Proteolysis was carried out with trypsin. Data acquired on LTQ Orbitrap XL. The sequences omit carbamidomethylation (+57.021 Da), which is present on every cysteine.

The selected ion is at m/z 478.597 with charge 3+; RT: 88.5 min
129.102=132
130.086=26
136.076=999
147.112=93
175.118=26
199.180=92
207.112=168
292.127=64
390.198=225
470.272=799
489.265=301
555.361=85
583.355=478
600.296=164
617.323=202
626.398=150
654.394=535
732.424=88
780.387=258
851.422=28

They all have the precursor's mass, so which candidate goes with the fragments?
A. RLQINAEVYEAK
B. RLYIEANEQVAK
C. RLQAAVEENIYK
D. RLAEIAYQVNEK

Answer: D

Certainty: very strong, 99%
Peak annotations:
- immonium Y, 136.076
- b4, 470.272
- b6, 654.394
- b5, 583.355
- y4, 489.265
- y6, 780.387
- y3, 390.198
- y5, 617.323
- y5-NH3, 600.296
- a6, 626.398
- y1-H2O, 129.102
- y1, 147.112
- a5, 555.361
- internal YQ, 292.127
- y7, 851.422
- y1-NH3, 130.086